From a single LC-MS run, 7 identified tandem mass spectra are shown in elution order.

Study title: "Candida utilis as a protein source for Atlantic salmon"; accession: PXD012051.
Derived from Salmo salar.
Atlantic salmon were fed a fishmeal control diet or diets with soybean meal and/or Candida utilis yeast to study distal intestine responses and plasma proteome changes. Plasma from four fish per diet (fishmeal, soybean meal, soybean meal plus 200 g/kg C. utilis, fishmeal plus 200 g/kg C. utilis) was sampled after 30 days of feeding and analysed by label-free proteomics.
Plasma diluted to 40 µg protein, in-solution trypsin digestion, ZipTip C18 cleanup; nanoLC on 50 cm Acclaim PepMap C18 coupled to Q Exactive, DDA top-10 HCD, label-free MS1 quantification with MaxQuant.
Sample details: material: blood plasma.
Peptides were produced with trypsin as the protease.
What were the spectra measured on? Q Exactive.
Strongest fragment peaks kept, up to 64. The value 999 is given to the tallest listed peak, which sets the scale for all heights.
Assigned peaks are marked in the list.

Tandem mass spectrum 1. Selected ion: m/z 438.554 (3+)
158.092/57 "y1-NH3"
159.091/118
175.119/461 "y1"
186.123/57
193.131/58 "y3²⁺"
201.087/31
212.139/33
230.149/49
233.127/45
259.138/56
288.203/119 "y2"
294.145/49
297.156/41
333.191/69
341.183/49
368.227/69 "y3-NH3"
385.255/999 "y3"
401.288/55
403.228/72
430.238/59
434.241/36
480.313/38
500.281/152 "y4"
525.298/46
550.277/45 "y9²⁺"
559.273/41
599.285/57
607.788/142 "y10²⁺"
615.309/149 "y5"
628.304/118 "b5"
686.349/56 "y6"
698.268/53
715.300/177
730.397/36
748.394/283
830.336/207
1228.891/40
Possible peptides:
* VDREQADDPIR: very high
Explained intensity: 57%; Backbone bonds with an ion: 8 of 10; Source protein: Transforming growth factor-beta-induced protein ig-h3 (tgfbi, A0ABM3ERV6)

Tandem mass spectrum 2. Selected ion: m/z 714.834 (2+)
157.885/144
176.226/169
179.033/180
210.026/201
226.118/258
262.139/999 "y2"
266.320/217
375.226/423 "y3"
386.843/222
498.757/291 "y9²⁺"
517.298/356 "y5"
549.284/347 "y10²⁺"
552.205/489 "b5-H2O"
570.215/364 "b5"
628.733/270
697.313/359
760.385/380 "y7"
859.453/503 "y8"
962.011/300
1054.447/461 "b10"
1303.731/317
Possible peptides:
* ESDTHVQDAALDK: very high
Explained intensity: 64%; Backbone bonds with an ion: 7 of 12; Source protein: Transcobalamin-2 (TCO2, C0H8M3)

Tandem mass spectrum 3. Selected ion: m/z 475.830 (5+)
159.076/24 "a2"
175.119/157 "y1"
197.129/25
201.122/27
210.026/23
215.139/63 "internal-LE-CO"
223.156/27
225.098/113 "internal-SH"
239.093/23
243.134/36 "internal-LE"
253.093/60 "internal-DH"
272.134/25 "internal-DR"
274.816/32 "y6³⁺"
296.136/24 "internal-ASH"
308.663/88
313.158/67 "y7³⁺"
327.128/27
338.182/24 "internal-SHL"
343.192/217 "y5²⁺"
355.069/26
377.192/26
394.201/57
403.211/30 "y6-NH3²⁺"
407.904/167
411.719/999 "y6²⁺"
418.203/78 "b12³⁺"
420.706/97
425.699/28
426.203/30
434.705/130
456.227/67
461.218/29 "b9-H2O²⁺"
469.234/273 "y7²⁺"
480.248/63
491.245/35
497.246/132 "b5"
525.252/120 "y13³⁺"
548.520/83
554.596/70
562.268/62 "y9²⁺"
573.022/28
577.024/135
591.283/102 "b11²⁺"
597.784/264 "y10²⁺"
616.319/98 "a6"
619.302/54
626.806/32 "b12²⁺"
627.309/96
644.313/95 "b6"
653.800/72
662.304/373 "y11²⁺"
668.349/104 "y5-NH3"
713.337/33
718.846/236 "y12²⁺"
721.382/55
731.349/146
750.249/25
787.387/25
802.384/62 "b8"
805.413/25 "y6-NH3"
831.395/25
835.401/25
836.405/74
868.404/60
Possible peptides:
* ADRPGFASHLEAADDHPRQER: very high
Explained intensity: 67%; Backbone bonds with an ion: 11 of 20; Source protein: Integrin beta (ITB1, C0HBK5)

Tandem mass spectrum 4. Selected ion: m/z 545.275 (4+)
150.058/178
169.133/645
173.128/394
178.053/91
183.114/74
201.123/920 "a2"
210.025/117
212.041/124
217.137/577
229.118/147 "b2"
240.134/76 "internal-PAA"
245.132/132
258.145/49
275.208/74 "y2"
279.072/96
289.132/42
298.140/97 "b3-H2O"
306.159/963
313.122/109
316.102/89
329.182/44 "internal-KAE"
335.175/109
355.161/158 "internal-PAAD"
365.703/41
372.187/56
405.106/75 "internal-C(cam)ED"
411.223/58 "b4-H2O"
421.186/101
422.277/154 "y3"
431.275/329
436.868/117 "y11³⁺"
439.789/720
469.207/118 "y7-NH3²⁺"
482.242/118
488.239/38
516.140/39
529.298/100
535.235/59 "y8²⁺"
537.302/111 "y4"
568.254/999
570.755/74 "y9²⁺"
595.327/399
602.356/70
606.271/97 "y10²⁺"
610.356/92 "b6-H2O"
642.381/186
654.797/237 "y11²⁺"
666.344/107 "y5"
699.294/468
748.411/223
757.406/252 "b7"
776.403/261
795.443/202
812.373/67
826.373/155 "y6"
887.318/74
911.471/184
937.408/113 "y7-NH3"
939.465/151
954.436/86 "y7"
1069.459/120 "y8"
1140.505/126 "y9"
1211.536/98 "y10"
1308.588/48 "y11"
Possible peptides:
* DLSLKAELPAADQC(cam)EDFKK: very high
Explained intensity: 31%; Backbone bonds with an ion: 12 of 18

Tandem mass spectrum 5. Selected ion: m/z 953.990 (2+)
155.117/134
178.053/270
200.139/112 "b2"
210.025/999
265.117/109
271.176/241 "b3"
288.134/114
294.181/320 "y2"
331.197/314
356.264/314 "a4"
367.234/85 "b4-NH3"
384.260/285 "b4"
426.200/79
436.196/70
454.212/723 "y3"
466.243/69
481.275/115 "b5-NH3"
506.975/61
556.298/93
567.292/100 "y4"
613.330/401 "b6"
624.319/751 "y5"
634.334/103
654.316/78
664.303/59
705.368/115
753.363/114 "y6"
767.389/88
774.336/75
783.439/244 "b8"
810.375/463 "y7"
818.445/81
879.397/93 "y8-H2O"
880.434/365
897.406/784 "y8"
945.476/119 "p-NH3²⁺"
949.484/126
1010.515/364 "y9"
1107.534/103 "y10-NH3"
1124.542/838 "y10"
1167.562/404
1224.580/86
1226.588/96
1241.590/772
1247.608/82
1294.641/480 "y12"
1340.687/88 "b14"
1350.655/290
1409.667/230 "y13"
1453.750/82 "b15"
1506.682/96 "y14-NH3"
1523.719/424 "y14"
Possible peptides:
* KAAINDGINLSGEGLC(cam)FK: very high
Explained intensity: 61%; Backbone bonds with an ion: 14 of 17

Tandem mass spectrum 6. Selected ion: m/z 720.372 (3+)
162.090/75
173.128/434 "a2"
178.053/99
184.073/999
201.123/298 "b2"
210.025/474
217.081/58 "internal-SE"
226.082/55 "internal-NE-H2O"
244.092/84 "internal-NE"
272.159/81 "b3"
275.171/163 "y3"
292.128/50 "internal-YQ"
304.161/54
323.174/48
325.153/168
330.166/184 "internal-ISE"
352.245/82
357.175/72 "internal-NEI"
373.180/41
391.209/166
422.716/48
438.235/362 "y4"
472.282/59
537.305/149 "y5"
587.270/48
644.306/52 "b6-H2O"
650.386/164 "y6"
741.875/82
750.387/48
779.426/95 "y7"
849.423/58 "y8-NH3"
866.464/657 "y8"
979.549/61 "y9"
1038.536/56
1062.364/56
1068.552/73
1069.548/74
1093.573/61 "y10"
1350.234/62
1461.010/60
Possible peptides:
* SLAFNEIYQNISELVYGAK: very high
Explained intensity: 52%; Backbone bonds with an ion: 10 of 18; Source protein: Antithrombin-III (antithrombin, Q9PTA8)

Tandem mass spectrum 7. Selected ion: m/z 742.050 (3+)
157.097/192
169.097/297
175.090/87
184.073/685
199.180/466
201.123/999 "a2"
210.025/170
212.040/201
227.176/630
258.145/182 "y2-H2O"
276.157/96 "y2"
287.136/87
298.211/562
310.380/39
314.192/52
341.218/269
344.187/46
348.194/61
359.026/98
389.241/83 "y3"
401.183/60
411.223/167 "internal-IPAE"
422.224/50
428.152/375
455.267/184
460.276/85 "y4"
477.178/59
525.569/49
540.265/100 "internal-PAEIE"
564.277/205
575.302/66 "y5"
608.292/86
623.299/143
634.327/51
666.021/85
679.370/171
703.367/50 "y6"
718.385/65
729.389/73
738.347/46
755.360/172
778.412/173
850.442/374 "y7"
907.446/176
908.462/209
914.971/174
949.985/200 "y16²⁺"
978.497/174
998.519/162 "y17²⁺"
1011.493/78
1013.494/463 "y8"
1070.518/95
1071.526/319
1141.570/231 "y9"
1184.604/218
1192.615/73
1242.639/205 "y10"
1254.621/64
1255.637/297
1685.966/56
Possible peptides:
* DIPAEIETLTKYFQDAIEK: very high
Explained intensity: 30%; Backbone bonds with an ion: 11 of 18; Source protein: Type-4 ice-structuring protein LS-12 (AFP4, B9EPP5)